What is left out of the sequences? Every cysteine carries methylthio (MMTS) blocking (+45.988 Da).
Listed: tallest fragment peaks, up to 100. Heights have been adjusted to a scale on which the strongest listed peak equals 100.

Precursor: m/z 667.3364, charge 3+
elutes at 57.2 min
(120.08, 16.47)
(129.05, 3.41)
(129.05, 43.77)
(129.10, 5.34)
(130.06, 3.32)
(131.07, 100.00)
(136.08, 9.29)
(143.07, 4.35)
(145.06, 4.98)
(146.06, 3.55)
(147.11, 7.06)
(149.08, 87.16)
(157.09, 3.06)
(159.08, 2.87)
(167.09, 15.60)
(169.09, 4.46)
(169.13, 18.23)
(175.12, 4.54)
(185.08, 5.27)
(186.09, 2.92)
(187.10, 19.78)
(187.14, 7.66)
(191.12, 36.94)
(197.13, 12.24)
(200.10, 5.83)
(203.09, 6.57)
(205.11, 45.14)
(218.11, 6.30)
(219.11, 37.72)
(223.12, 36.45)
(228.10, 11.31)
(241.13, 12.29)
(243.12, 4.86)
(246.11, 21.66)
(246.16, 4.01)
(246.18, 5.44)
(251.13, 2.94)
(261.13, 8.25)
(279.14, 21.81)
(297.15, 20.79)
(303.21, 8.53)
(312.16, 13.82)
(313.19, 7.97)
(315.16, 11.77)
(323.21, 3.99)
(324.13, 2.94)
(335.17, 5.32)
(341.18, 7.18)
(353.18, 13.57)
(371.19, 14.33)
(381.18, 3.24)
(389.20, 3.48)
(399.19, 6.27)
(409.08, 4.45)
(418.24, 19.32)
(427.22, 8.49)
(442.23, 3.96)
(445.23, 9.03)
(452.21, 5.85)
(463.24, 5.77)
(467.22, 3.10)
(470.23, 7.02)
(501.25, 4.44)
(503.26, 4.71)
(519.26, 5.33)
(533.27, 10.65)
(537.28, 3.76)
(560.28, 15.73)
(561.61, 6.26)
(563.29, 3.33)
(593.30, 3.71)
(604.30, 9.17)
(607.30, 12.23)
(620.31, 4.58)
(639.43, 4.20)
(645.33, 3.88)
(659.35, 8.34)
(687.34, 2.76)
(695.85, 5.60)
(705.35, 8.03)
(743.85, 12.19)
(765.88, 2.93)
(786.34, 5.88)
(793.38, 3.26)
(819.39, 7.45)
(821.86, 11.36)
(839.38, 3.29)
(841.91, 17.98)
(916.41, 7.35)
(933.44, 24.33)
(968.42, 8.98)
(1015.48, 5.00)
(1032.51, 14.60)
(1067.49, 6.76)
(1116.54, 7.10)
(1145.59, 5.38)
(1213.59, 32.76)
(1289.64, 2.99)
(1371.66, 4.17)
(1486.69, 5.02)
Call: AFVPVDSAPPKEEEEEVK [90%]
Modifications: none | Formula: C89H138N20O32 | Theoretical neutral mass: 1998.9786 Da | Precursor error: +4.4 ppm | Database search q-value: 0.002 | Protein: Protein CHUP1, chloroplastic (AXG93_1593s1130, A0A176WMQ7) | Organism: Marchantia polymorpha | Specificity: one end was not made by the enzyme | Residues the ladder does not order: A1-F2, S7-A8, P10-E16
Marked peaks:
120.08 immonium F
129.10 y1-H2O+
147.11 y1+
191.12 a2+
219.11 b2+
246.18 y2+
561.61 y15+++
607.30 y10++
743.85 y13++
793.38 y14++
841.91 y15++
1116.54 y9+
1213.59 y10+
1371.66 y12+
1486.69 y13+

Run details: The sample material stems from Marchantia polymorpha. The digesting enzyme was trypsin. Instrument = Orbitrap Exploris 480; fragmentation = HCD.